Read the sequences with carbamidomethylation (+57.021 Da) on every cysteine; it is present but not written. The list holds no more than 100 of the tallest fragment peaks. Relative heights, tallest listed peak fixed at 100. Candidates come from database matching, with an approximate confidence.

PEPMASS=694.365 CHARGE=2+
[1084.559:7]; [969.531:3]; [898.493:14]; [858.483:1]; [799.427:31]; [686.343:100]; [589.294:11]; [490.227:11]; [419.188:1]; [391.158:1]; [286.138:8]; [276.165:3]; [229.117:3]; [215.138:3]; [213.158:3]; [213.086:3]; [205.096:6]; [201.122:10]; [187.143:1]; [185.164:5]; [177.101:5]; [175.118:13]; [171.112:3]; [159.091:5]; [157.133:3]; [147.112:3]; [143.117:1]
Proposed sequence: GFVDAVIPPSETR, probability 0.99
Molecular formula: C62H98N16O20 | Share of listed intensity explained: 87% | Backbone bonds with an ion: 9 of 12 | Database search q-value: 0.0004 | Order not shown by the fragments: G1-F2, P9-E11
Interpreted peaks:
ion	m/z
int AV-CO	143.117
int AV	171.112
y1	175.118
a2	177.101
int VI-CO	185.164
b2	205.096
int VI	213.158
y2	276.165
int VDA	286.138
b4	419.188
b5	490.227
b6	589.294
y6	686.343
b8	799.427
y8	898.493
y9	969.531
y10	1084.559

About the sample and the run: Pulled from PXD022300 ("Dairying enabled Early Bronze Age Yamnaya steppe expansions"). Ancient dental calculus from individuals of the western Eurasian steppe, from the Eneolithic to the Late Bronze Age, was analysed by shotgun palaeoproteomics. The aim was to detect dietary milk proteins and their animal source, and to test whether dairying began at the start of the Early Bronze Age. Each run is one individual's calculus extract. Recorded for this sample: organism: Homo sapiens; material: dental calculus (ancient). Digest: trypsin. The instrument in this experiment was Q Exactive HF.